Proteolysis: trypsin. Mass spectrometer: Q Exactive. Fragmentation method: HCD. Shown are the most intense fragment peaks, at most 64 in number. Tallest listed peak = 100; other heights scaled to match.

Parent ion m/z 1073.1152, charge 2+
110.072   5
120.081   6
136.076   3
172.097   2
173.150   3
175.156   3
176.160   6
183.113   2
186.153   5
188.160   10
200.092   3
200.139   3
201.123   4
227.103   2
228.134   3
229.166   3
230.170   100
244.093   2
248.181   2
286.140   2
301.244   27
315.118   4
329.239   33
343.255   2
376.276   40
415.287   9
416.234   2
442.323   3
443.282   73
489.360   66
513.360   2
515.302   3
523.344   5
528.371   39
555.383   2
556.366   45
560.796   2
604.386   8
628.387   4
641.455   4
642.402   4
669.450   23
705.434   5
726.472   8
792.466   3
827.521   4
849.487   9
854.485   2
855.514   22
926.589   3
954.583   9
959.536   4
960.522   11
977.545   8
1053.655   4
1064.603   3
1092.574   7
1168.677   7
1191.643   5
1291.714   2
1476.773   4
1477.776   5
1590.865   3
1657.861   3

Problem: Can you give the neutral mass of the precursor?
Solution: 2144.216 Da = 2 × (m/z − 1.00728).

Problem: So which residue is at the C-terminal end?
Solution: It is lysine (K).

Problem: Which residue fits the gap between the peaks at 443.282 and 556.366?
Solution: The gap equals 113.084 and corresponds to leucine or isoleucine (L/I), which has a residue mass of 113.084.

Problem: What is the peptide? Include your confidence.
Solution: (+229.16)-VNIIGEVVDQGSTDLK(+229.16) (99%)

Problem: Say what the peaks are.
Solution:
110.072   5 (?)
120.081   6 (?)
136.076   3 (?)
172.097   2 (?)
173.150   3 (?)
175.156   3 (?)
176.160   6 (?)
183.113   2 (?)
186.153   5 (?)
188.160   10 (?)
200.092   3 (?)
200.139   3 (int(NI-CO))
201.123   4 (?)
227.103   2 (?)
228.134   3 (int(NI))
229.166   3 (?)
230.170   100 (tag ion)
244.093   2 (int(DQ))
248.181   2 (?)
286.140   2 (int(GEV))
301.244   27 (a1)
315.118   4 (?)
329.239   33 (b1)
343.255   2 (?)
376.276   40 (y1)
415.287   9 (a2)
416.234   2 (?)
442.323   3 (?)
443.282   73 (b2)
489.360   66 (y2)
513.360   2 (?)
515.302   3 (?)
523.344   5 (?)
528.371   39 (a3)
555.383   2 (?)
556.366   45 (b3)
560.796   2 (?)
604.386   8 (y3)
628.387   4 (?)
641.455   4 (a4)
642.402   4 (?)
669.450   23 (b4)
705.434   5 (y4)
726.472   8 (b5)
792.466   3 (y5)
827.521   4 (a6)
849.487   9 (y6)
854.485   2 (?)
855.514   22 (b6)
926.589   3 (a7)
954.583   9 (b7)
959.536   4 (y7-H2O)
960.522   11 (y7-NH3)
977.545   8 (y7)
1053.655   4 (b8)
1064.603   3 (precursor-NH3++)
1092.574   7 (y8)
1168.677   7 (b9)
1191.643   5 (y9)
1291.714   2 (?)
1476.773   4 (y12)
1477.776   5 (y12 isotope)
1590.865   3 (?)
1657.861   3 (?)

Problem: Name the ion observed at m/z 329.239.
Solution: It is b1 at m/z 329.239: the first residue (V), charge 1+.

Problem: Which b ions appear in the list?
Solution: b1, b2, b3, b4, b5, b6, b7, b8 and b9.